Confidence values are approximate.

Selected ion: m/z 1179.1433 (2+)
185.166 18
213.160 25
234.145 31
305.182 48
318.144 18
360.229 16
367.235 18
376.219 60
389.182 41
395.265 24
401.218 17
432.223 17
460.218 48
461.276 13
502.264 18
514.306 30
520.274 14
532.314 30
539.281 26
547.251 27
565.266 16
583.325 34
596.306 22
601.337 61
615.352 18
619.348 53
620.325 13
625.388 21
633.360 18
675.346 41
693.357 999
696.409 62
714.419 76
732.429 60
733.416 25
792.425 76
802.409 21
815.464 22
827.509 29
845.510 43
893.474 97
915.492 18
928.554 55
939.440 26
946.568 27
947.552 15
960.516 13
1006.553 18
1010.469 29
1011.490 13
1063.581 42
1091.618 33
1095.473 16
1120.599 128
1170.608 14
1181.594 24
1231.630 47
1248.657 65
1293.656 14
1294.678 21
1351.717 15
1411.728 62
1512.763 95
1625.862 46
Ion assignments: 234.145 [y2+], 305.182 [y3+], 376.219 [y4+], 539.281 [y5+], 596.306 [y6+], 693.357 [y7+], 792.425 [y8+], 893.474 [y9+], 1006.553 [y10+], 1063.581 [y11+], 1120.599 [y12+], 1248.657 [y13+], 1411.728 [y14+], 1512.763 [y15+], 1625.862 [y16+], 213.160 [b2+], 360.229 [b3+], 461.276 [b4+], 532.314 [b5+], 619.348 [b6+], 732.429 [b7+], 845.510 [b8+], 946.568 [b9+], 1351.717 [b13+], 675.346 [y7-H2O+], 1231.630 [y13-NH3+], 514.306 [b5-H2O+], 601.337 [b6-H2O+], 714.419 [b7-H2O+], 827.509 [b8-H2O+], 928.554 [b9-H2O+], 1091.618 [b10-H2O+], 185.166 [a2+], 318.144 [internal PGY], 389.182 [internal PGYA], 460.218 [internal PGYAA], 547.251 [internal PGYAAS]
Hits:
1) IVFTASLLTYQGGITVPGYAASK	0.99
Mods: none; Monoisotopic mass: 2356.2678 Da; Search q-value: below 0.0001; Protein match: 2-deoxy-D-gluconate 3-dehydrogenase (Celly_0409, F0RIB8); Position in protein: 143-165; Taxon: Cellulophaga lytica; Precursor neutral mass: 2356.272 Da; Residues the ladder does not order: I1-V2, S22-K23

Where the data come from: The study covers Cellulophaga lytica and Pseudosulfitobacter pseudonitzschiae. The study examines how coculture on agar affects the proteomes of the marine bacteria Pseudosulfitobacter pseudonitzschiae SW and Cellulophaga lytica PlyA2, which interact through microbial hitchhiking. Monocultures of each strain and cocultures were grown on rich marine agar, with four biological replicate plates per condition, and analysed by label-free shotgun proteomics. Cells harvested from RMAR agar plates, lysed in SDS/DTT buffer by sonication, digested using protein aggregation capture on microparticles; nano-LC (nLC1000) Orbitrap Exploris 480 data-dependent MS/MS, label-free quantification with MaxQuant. Sample details: material: cells from agar colonies; medium: RMAR agar (1.2% agar). Digestion enzyme: trypsin. The instrument in this experiment was Orbitrap Exploris 480; ions were fragmented by HCD.